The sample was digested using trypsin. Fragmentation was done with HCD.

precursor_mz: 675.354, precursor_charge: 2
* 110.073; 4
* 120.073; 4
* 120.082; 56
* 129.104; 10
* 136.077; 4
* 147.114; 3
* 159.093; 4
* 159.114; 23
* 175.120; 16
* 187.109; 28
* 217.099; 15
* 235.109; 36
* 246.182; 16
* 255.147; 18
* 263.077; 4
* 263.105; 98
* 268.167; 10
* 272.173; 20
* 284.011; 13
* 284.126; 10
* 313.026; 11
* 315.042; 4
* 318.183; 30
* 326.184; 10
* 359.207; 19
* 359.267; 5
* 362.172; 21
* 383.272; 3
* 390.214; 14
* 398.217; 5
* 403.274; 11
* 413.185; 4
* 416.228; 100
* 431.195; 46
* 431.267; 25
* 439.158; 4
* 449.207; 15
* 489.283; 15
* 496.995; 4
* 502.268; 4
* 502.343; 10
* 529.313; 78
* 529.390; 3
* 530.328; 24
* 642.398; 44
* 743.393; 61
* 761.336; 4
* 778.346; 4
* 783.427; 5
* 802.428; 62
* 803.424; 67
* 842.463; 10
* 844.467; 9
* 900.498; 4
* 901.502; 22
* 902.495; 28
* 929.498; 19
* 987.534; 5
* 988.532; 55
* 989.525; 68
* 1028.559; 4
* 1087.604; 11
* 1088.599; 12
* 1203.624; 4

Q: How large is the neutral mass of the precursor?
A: 1348.693 Da, from (m/z − 1.00728) × 2.

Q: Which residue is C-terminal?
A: R = arginine.

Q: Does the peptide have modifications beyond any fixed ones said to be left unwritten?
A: Yes, the following: carbamidomethylation on C6.

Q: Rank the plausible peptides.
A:
- FDVSVC(+57.02)ILGSPR	99%

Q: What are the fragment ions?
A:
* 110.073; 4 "none"
* 120.073; 4 "none"
* 120.082; 56 "immonium F"
* 129.104; 10 "none"
* 136.077; 4 "none"
* 147.114; 3 "none"
* 159.093; 4 "none"
* 159.114; 23 "internal VS-CO"
* 175.120; 16 "y1"
* 187.109; 28 "internal VS"
* 217.099; 15 "none"
* 235.109; 36 "a2"
* 246.182; 16 "none"
* 255.147; 18 "y2-NH3"
* 263.077; 4 "none"
* 263.105; 98 "b2"
* 268.167; 10 "none"
* 272.173; 20 "y2"
* 284.011; 13 "none"
* 284.126; 10 "none"
* 313.026; 11 "none"
* 315.042; 4 "none"
* 318.183; 30 "none"
* 326.184; 10 "none"
* 359.207; 19 "y3"
* 359.267; 5 "none"
* 362.172; 21 "b3"
* 383.272; 3 "none"
* 390.214; 14 "none"
* 398.217; 5 "y4-H2O"
* 403.274; 11 "none"
* 413.185; 4 "none"
* 416.228; 100 "y4"
* 431.195; 46 "b4-H2O"
* 431.267; 25 "none"
* 439.158; 4 "none"
* 449.207; 15 "b4"
* 489.283; 15 "none"
* 496.995; 4 "none"
* 502.268; 4 "none"
* 502.343; 10 "none"
* 529.313; 78 "y5"
* 529.390; 3 "none"
* 530.328; 24 "none"
* 642.398; 44 "y6"
* 743.393; 61 "none"
* 761.336; 4 "none"
* 778.346; 4 "none"
* 783.427; 5 "none"
* 802.428; 62 "y7"
* 803.424; 67 "none"
* 842.463; 10 "none"
* 844.467; 9 "none"
* 900.498; 4 "none"
* 901.502; 22 "y8"
* 902.495; 28 "none"
* 929.498; 19 "none"
* 987.534; 5 "none"
* 988.532; 55 "y9"
* 989.525; 68 "none"
* 1028.559; 4 "none"
* 1087.604; 11 "y10"
* 1088.599; 12 "y10 M+1"
* 1203.624; 4 "none"

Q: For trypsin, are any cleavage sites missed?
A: Zero missed sites.

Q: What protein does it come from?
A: Ret finger protein-like 2 (RFPL2, O75678), residues 224 to 235; the same sequence is also encoded elsewhere (other genes: 1).

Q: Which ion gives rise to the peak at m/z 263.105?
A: m/z 263.105 is identified as b2, representing the first 2 residues (FD), charge 1+.

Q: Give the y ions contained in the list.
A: y1, y2, y3, y4, y5, y6, y7, y8, y9 and y10.